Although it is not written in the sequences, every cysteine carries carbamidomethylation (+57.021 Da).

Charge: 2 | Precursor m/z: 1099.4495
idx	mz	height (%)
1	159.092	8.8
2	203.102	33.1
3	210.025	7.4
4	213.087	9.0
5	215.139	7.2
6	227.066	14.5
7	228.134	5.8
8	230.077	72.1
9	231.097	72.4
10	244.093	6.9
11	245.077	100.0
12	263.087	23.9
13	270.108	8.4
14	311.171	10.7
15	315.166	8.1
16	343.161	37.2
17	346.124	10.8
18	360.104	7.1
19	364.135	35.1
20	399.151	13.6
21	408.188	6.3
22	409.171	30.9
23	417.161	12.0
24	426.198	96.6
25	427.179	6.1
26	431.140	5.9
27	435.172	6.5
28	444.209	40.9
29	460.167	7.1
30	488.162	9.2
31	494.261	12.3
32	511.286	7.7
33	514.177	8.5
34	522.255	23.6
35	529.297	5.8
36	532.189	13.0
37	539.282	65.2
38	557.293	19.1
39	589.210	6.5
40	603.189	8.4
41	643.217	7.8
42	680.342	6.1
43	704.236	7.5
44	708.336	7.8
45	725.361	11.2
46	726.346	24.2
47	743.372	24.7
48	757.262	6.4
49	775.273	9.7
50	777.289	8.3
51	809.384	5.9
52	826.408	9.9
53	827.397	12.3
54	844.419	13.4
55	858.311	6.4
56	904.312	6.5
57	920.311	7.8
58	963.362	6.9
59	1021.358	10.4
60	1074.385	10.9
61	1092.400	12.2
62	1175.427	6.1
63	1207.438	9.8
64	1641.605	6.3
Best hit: DNLTLWTSETDQDEDATED
Assignment confidence: near certain
Monoisotopic mass: 2196.8819 Da
Mass error: +1.2 ppm
Matched intensity: 74%
Bonds covered: 9 of 18
Source protein: 14-3-3 domain-containing protein (PLOB_00041220, A0ABN8PBL3)
Organism: Porites lobata
Observed mass: 2196.884 Da
Identified fragments: 159.092 immonium W; 203.102 int(ET-CO); 213.087 int(ET-H2O); 215.139 int(LT); 228.134 int(NL); 230.077 b2; 231.097 int(ET); 244.093 int(DQ); 245.077 y2-H2O; 263.087 y2; 315.166 a3; 343.161 b3; 346.124 y3-H2O; 360.104 int(DED); 364.135 y3; 417.161 y4-H2O; 426.198 b4-H2O; 427.179 b4-NH3; 431.140 int(DEDA); 435.172 y4; 444.209 b4; 460.167 int(TDQD); 488.162 int(DQDE); 529.297 a5; 532.189 y5-H2O; 539.282 b5-H2O; 557.293 b5; 725.361 b6-H2O; 726.346 b6-NH3; 743.372 b6; 826.408 b7-H2O; 827.397 b7-NH3; 844.419 b7; 904.312 y8-H2O; 1641.605 y14

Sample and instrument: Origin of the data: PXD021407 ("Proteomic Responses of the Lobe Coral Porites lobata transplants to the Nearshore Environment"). Sampled organism(s): Porites lobata. Conditions of this sample: material: coral fragment; extract: host S9 post-mitochondrial protein fraction, tryptic digest. Enzyme used for proteolysis: trypsin. Mass spectrometer: Q Exactive. Fragmentation method: HCD.